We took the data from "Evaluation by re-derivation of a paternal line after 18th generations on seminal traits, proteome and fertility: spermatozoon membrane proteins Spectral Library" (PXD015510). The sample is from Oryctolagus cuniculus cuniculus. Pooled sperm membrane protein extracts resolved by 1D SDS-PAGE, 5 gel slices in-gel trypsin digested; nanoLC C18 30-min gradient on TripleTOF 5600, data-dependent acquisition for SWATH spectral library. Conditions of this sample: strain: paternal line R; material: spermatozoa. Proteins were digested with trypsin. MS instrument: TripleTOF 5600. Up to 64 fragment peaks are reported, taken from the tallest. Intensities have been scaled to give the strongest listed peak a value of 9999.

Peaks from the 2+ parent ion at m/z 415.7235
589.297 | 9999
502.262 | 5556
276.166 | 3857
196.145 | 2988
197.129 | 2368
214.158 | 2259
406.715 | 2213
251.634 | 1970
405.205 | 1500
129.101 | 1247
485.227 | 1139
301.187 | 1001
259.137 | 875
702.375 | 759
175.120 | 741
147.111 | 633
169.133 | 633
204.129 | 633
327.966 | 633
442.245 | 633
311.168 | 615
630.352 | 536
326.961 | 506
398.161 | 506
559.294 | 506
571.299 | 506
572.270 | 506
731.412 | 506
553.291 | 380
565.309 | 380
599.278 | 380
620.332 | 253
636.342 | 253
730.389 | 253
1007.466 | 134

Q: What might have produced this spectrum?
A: QISPETR
Posterior probability: 99%

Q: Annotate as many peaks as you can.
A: 589.297 [y5], 502.262 [y4], 276.166 [y2], 214.158 [a2], 406.715 [prec-H2O(2+)], 251.634 [y4(2+)], 405.205 [y3], 485.227 [y4-NH3], 301.187 [a3], 259.137 [y2-NH3], 702.375 [y6], 175.120 [y1], 311.168 [b3-H2O], 572.270 [y5-NH3]

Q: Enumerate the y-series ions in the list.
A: y1, y2, y3, y4, y5 and y6.

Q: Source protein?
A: ADP/ATP translocase (SLC25A31, G1T9T8), residues 60 to 66.